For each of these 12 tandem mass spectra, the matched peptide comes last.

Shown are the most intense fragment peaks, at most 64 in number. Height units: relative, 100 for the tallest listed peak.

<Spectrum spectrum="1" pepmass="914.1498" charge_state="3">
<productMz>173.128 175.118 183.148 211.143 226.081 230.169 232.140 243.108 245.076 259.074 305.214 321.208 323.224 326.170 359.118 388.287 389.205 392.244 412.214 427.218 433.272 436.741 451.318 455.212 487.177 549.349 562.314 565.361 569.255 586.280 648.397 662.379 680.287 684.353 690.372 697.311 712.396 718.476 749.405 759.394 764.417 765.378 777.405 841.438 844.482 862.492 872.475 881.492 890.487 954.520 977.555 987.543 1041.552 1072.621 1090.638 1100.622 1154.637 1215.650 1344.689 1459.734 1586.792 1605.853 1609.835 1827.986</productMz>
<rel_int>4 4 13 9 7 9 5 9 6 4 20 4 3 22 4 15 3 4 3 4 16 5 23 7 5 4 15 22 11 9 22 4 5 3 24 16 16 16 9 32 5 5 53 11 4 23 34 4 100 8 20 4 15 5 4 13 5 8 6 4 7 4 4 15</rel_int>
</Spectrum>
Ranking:
  [TMTpro]-QEQSLPIDENQLSLEM[Oxidation]NK[TMTpro] (confidence 99%)
Explained peaks:
  890.49 b5
  777.41 b4
  872.48 b5-H2O
  759.39 b4-H2O
  690.37 b3
  451.32 y1
  862.49 a5
  326.17 internal-PID
  648.40 y3-CH4SO
  565.36 y2
  305.21 intact tag
  977.56 y6-CH4SO
  712.40 y3
  433.27 b1
  697.31 internal-PIDENQ
  1041.55 y6
  562.31 b2
  1100.62 b7
  183.15 internal-LP-CO
  569.26 internal-PIDEN
  841.44 y4
  243.11 internal-NQ
  211.14 internal-LP
  749.41 a4
  1215.65 b8
  954.52 y5
  455.21 internal-PIDE
  1586.79 b11
  245.08 internal-DE
  1344.69 b9
  487.18 internal-DENQ
  1154.64 y7
  662.38 a3
  1090.64 y7-CH4SO
  359.12 internal-DEN
  987.54 b6
  412.21 y4-H2O 2+
  684.35 y15 3+

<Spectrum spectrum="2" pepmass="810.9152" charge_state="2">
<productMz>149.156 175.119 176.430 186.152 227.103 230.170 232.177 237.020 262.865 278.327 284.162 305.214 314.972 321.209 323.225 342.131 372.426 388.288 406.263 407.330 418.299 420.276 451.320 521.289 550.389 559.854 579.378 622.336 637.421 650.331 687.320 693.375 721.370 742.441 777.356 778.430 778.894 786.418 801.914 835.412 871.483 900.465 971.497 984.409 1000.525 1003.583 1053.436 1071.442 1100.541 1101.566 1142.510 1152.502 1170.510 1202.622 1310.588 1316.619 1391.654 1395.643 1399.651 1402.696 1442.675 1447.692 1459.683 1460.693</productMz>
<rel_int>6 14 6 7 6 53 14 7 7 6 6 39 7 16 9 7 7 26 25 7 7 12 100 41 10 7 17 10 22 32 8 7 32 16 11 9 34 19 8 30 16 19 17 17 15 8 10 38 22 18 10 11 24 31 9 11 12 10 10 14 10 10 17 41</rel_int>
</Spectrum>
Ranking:
  [+304.2071]-TDEANC[+45.9877]SVK[+304.2071] (confidence 90%)
Explained peaks:
  451.32 y1
  521.29 b2
  305.21 intact tag
  1071.44 b7
  721.37 b4
  650.33 b3
  835.41 b5
  406.26 b1
  1170.51 b8
  1100.54 y7
  637.42 y3
  900.47 y5
  786.42 y4
  971.50 y6
  984.41 b6
  1152.50 b8-H2O
  622.34 a3
  1053.44 b7-H2O
  1142.51 a8
  550.39 y2
  801.91 prec-H2O 2+
  693.38 a4

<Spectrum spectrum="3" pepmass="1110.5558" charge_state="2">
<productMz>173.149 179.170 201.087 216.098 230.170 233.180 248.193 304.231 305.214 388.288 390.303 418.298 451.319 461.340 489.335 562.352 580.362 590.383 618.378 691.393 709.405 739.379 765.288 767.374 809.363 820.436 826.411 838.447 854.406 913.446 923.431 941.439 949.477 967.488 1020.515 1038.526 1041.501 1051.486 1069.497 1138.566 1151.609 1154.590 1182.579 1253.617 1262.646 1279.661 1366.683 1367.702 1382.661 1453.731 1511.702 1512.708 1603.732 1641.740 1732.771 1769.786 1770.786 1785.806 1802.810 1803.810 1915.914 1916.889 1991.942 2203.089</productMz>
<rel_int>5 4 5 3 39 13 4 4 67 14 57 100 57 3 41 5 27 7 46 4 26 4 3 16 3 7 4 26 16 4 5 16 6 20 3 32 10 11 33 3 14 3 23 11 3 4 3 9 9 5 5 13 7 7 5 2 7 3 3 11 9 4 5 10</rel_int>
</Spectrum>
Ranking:
  [+304.2071]-IAEC[+45.9877]SSQLAEEEEK[+304.2071] (confidence 90%)
Explained peaks:
  418.30 b1
  305.21 intact tag
  451.32 y1
  390.30 a1
  618.38 b3
  489.34 b2
  1069.50 b7
  1038.53 y6
  580.36 y2
  838.45 y4
  709.41 y3
  1182.58 b8
  967.49 y5
  854.41 b5
  767.37 b4
  941.44 b6
  1151.61 y7
  1253.62 b9
  1051.49 b7-H2O
  1041.50 a7
  1382.66 b10
  590.38 a3
  820.44 y4-H2O
  949.48 y5-H2O
  1511.70 b11
  923.43 b6-H2O
  562.35 y2-H2O
  1453.73 y10
  201.09 internal-AE
  739.38 a4
  826.41 a5
  1279.66 y8
  913.45 a6
  691.39 y3-H2O
  1262.65 y8-NH3
  1154.59 a8
  1802.81 y13
  216.10 internal-SQ
  461.34 a2
  1020.52 y6-H2O
  1769.79 b13

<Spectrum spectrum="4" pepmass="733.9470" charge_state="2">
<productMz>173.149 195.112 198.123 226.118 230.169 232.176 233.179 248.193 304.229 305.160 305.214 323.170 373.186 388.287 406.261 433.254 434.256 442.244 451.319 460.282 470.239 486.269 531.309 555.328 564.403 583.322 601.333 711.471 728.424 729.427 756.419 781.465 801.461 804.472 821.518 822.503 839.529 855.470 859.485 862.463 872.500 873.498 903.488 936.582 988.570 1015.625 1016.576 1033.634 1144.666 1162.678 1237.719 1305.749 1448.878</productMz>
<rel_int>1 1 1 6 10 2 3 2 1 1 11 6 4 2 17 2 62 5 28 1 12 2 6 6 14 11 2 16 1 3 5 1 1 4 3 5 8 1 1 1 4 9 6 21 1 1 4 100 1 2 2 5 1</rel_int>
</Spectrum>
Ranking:
  [TMTpro]-EPPQFIK[TMTpro] (confidence 99%)
Explained peaks:
  1033.63 y6
  434.26 b1
  451.32 y1
  936.58 y5
  406.26 a1
  711.47 y3
  564.40 y2
  470.24 internal-PPQF
  305.21 intact tag
  583.32 internal-PPQFI
  839.53 y4
  226.12 internal-PQ
  323.17 internal-PPQ
  531.31 b2
  903.49 b5
  756.42 b4
  822.50 y4-NH3
  1016.58 b6
  373.19 internal-PQF
  821.52 y4-H2O
  486.27 internal-PQFI
  460.28 y5-NH3 2+
  195.11 internal-PP
  198.12 internal-PQ-CO
  728.42 a4
  988.57 a6

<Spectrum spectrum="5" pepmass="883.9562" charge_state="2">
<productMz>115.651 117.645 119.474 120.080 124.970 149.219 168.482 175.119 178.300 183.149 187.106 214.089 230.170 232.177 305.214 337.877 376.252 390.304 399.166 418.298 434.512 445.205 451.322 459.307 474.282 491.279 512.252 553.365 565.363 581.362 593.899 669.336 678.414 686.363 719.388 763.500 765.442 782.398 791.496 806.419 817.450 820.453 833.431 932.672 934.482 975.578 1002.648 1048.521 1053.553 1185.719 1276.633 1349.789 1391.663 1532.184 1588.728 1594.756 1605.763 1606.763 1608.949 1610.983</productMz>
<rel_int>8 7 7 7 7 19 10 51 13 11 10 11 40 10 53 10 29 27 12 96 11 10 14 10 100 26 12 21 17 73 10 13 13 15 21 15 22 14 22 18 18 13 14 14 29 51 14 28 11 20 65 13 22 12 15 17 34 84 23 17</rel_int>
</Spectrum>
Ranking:
  [TMTpro]-ADVESQFPDWIR (confidence 99%)
Explained peaks:
  474.28 y3
  1276.63 y10
  305.21 intact tag
  175.12 y1
  934.48 b6
  376.25 b1
  1048.52 y8
  491.28 b2
  1391.66 y11
  719.39 b4
  806.42 b5
  686.36 y5
  833.43 y6
  669.34 y5-NH3
  399.17 internal-PDW
  512.25 internal-PDWI
  120.08 Imm-F

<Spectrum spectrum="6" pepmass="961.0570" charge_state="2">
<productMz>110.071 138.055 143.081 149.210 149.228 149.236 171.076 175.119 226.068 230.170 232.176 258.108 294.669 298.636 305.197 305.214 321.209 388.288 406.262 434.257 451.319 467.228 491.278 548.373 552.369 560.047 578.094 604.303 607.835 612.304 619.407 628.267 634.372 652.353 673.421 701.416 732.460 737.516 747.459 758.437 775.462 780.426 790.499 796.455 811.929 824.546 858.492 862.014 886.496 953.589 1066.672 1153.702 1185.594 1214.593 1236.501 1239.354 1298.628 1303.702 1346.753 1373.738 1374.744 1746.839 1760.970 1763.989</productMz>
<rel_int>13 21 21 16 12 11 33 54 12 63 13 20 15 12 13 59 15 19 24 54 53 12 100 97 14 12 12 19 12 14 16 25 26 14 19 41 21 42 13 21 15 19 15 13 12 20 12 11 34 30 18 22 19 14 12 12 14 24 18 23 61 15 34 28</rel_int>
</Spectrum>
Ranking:
  [+304.2071]-K[+304.2071]SELSC[+45.9877]APK[+304.2071] (confidence 90%)
Explained peaks:
  548.37 y2
  305.21 intact tag
  451.32 y1
  737.52 b1
  953.59 b3
  1373.74 b7
  1153.70 b5
  824.55 b2
  1066.67 b4
  619.41 y3

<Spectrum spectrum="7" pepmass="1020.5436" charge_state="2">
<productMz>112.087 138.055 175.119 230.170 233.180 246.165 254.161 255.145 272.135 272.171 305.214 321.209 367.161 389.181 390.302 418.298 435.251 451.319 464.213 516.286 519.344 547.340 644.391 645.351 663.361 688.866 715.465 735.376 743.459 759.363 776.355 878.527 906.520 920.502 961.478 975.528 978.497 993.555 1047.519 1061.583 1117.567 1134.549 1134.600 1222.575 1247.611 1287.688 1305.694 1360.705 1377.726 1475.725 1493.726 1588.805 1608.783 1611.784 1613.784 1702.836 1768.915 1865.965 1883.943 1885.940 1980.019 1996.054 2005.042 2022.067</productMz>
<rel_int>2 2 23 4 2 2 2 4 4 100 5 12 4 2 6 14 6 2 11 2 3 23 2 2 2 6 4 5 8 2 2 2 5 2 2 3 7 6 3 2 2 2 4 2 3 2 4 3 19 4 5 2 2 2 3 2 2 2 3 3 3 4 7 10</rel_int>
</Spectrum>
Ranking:
  [TMTpro]-LEPVYSPAGSPPPGDPR (confidence 99%)
Explained peaks:
  272.17 y2
  175.12 y1
  547.34 b2
  418.30 b1
  464.21 internal-PPPGD
  743.46 b4
  390.30 a1
  993.56 b6
  305.21 intact tag
  735.38 y7
  906.52 b5
  1493.73 y15
  367.16 internal-PPGD
  255.15 y2-NH3
  715.47 a4
  1475.73 y15-H2O
  1305.69 b10
  1047.52 y11
  519.34 a2
  878.53 a5
  1287.69 b10-H2O
  1768.92 b15
  644.39 b3
  254.16 y2-H2O
  112.09 Imm-R-NH3
  1134.55 y12
  1865.97 b16

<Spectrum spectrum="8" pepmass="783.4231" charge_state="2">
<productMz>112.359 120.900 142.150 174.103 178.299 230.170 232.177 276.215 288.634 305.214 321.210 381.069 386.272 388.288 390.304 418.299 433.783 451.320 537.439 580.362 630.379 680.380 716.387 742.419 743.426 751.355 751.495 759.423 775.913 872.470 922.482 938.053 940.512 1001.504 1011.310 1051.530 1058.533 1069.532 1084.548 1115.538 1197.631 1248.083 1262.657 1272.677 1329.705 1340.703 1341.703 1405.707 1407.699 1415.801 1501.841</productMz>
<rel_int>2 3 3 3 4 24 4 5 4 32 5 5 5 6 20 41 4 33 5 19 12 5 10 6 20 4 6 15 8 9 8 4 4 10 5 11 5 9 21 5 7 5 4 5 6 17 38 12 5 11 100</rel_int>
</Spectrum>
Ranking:
  [TMTpro]-LM[Oxidation]EEYEK[TMTpro] (confidence 99%)
Explained peaks:
  418.30 b1
  451.32 y1
  305.21 intact tag
  1084.55 y6-CH4SO
  390.30 a1
  743.43 y3
  580.36 y2
  759.42 b4-CH4SO
  630.38 b3-CH4SO
  1051.53 b6-CH4SO
  1001.50 y5
  872.47 y4
  922.48 b5-CH4SO

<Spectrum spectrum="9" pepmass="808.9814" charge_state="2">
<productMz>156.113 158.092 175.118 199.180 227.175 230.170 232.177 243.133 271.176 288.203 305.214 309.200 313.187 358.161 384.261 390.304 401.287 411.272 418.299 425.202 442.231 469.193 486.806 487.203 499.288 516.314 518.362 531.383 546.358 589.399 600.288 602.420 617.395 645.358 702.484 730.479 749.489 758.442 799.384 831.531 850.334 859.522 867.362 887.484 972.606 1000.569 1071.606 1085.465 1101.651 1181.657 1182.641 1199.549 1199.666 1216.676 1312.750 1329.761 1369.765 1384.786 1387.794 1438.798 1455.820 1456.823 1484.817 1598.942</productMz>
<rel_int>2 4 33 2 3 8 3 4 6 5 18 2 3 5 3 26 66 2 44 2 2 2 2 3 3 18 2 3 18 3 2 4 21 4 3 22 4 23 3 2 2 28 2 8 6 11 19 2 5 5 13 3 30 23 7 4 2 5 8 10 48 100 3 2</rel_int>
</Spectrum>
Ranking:
  [TMTpro]-IQAIELEDLLR (confidence 99%)
Explained peaks:
  401.29 y3
  418.30 b1
  175.12 y1
  1199.67 y10
  859.52 b5
  390.30 a1
  1216.68 b8
  758.44 y6
  730.48 b4
  617.40 b3
  1071.61 y9
  546.36 b2
  305.21 intact tag
  516.31 y4
  1182.64 y10-NH3
  1000.57 y8
  887.48 y7
  271.18 y2-NH3
  972.61 b6
  358.16 internal-LED
  1181.66 y10-H2O
  1101.65 b7
  288.20 y2
  1329.76 b9
  645.36 y5
  158.09 y1-NH3
  243.13 internal-IE
  499.29 y4-NH3
  227.18 internal-LL
  702.48 a4
  487.20 internal-ELED
  313.19 internal-QAI
  589.40 a3
  384.26 y3-NH3
  442.23 internal-QAIE
  199.18 internal-LL-CO
  831.53 a5
  518.36 a2

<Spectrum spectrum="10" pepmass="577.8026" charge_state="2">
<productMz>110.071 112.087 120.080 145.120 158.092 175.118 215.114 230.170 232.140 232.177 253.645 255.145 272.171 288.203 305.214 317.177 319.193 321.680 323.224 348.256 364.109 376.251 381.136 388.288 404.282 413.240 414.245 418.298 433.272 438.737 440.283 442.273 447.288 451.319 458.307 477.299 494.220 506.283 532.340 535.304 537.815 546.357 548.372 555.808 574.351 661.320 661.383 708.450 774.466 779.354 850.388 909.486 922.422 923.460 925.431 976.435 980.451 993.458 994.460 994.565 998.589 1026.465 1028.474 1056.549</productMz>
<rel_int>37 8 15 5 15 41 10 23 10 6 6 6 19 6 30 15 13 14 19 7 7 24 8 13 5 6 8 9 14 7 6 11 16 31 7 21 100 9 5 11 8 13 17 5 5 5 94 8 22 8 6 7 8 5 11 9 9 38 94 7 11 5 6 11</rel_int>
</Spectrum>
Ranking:
  [+304.2071]-AAVDLC[+45.9877]GR (confidence 90%)
Explained peaks:
  494.22 y4
  661.38 b4
  175.12 y1
  305.21 intact tag
  376.25 b1
  774.47 b5
  447.29 b2
  158.09 y1-NH3
  546.36 b3
  215.11 y2-NH3
  232.14 y2
  779.35 y7
  112.09 Imm-R-NH3
  381.14 y3
  348.26 a1
  364.11 y3-NH3
  923.46 b6

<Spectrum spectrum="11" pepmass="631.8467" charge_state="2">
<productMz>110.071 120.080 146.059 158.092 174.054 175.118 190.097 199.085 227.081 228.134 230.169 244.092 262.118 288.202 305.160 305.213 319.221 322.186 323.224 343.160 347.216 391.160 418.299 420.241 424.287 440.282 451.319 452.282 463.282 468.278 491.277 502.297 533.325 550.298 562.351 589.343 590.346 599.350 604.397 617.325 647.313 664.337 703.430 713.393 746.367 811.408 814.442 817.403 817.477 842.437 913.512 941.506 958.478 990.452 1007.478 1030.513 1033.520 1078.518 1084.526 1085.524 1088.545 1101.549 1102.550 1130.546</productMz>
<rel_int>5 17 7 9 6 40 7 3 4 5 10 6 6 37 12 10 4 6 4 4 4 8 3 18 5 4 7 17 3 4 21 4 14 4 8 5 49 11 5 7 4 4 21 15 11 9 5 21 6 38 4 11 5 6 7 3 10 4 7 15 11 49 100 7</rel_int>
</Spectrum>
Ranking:
  [TMTpro]-FFNEVFR (confidence 99%)
Explained peaks:
  175.12 y1
  842.44 b4
  120.08 Imm-F
  452.28 b1
  713.39 b3
  305.16 y2-NH3
  599.35 b2
  941.51 b5
  305.21 intact tag
  158.09 y1-NH3
  811.41 y6
  391.16 internal-FNE
  322.19 y2
  814.44 a4
  424.29 a1
  647.31 y5-NH3
  550.30 y4
  913.51 a5
  343.16 internal-NEV
  664.34 y5

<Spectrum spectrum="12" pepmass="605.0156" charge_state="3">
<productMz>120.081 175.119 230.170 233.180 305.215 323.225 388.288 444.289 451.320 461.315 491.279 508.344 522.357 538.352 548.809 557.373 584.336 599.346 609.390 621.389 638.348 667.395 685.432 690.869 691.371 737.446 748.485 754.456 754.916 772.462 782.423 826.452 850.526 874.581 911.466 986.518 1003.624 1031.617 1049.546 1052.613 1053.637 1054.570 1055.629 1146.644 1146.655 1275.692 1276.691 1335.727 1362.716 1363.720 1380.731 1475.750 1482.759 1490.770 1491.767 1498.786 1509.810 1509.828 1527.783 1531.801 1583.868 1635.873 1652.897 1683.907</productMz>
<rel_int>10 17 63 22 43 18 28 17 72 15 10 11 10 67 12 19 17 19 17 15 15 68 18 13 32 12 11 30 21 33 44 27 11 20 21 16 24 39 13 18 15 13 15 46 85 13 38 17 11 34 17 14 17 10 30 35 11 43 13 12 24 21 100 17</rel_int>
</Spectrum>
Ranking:
  [TMTpro]-RIQSLEDESK[TMTpro] (confidence 99%)
Explained peaks:
  451.32 y1
  667.40 y3
  538.35 y2
  1146.64 b7
  782.42 y4
  305.22 intact tag
  1031.62 b6
  772.46 b4-NH3
  1003.62 a6
  911.47 y5
  557.37 b2-NH3
  685.43 b3-NH3
  638.35 b8 2+
  461.32 b1
  1275.69 b8
  1362.72 b9

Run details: The biological material was derived from Mus musculus. Tissue pulverised in liquid nitrogen; whole-tissue lysate in Laemmli buffer or low-soluble fraction after SDS/water washes; S-Trap trypsin digestion, TMT16plex labelling, high-pH RP fractionation; nano-LC C18 on Orbitrap Fusion Lumos, positive DDA. Protease used: trypsin. MS/MS acquired on Orbitrap Fusion Lumos.